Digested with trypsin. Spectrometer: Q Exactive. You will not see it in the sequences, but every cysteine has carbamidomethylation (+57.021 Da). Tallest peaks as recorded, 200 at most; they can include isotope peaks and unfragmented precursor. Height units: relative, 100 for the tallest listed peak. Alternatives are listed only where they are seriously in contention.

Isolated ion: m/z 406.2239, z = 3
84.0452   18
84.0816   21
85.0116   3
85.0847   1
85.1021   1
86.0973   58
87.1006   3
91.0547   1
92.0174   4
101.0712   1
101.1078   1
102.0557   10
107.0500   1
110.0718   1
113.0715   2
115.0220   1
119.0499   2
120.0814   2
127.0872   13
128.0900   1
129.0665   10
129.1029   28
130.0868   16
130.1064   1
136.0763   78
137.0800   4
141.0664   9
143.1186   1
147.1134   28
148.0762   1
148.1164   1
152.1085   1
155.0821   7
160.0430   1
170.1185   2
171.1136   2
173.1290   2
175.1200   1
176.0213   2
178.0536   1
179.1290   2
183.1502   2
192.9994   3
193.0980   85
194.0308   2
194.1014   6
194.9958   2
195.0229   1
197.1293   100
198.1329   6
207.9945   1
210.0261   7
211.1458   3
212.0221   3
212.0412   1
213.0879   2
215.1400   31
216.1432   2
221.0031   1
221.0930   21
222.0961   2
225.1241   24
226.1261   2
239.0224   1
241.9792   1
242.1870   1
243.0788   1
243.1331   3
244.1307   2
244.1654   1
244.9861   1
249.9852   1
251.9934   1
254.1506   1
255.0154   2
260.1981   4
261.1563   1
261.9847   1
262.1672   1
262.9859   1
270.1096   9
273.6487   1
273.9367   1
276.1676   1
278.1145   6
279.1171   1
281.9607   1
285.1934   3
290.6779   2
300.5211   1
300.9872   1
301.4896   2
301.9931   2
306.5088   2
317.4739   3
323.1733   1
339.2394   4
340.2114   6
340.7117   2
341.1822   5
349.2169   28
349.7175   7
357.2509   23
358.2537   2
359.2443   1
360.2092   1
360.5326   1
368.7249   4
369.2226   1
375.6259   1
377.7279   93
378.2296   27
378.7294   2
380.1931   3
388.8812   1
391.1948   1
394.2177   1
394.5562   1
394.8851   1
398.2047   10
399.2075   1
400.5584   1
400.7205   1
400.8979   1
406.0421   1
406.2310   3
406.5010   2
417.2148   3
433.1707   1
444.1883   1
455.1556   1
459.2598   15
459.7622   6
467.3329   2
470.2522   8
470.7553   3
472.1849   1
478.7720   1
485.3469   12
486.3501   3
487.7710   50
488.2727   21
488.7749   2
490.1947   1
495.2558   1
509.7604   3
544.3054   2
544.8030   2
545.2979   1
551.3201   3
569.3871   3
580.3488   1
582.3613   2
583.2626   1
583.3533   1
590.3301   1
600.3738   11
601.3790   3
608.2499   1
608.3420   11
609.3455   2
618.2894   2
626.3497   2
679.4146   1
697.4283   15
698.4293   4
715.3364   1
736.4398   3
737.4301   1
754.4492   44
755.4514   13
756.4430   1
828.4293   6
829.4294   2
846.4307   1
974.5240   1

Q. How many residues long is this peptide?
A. 11 residues long.

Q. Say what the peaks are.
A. 84.0452 E-H2O immonium, 84.0816 K-NH3 immonium, 85.0847 K-NH3 immonium iso1, 86.0973 L/I immonium, 87.1006 L/I immonium iso1, 101.1078 K immonium, 102.0557 a1, 127.0872 internal GP-CO, 128.0900 internal GP-CO iso1, 129.1029 y1-H2O, 130.0868 y1-NH3, 130.1064 y1-H2O iso1, 136.0763 Y immonium, 137.0800 Y immonium iso1, 143.1186 internal LG-CO, 147.1134 y1, 148.1164 y1 iso1, 155.0821 internal GP, 171.1136 internal LG, 179.1290 y3++, 183.1502 internal PL-CO, 193.0980 internal GY-CO, 194.1014 internal GY-CO iso1, 211.1458 internal PL, 213.0879 internal PD, 215.1400 a2, 216.1432 a2 iso1, 221.0930 internal GY, 222.0961 internal GY iso1, 225.1241 b2-H2O, 226.1261 b2-H2O iso1, 242.1870 y2-H2O, 243.1331 b2, 244.1307 internal DK, 260.1981 y2, 270.1096 internal GPD, 278.1145 internal GYG, 279.1171 internal GYG iso1, 306.5088 y8+++, 339.2394 y3-H2O, 340.2114 y6-H2O++, 340.7117 y6-H2O++ iso1, 341.1822 internal PDK, 349.2169 y6++, 349.7175 y6++ iso1, 357.2509 y3, 358.2537 y3 iso1, 368.7249 y7-H2O++, 377.7279 y7++, 378.2296 y7++ iso1, 378.7294 y7++ iso2, 398.2047 internal GPDK, 399.2075 internal GPDK iso1, 433.1707 internal YGPD, 459.2598 y8++, 459.7622 y8++ iso1, 467.3329 y4-H2O, 485.3469 y4, 486.3501 y4 iso1, 487.7710 y9++, 488.2727 y9++ iso1, 488.7749 y9++ iso2, 551.3201 internal PDKPL, 582.3613 y5-H2O, 583.3533 y5-NH3, 600.3738 y5, 601.3790 y5 iso1, 679.4146 y6-H2O, 697.4283 y6, 698.4293 y6 iso1, 736.4398 y7-H2O, 754.4492 y7, 755.4514 y7 iso1

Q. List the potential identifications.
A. ELGYGPDKPLK, 99%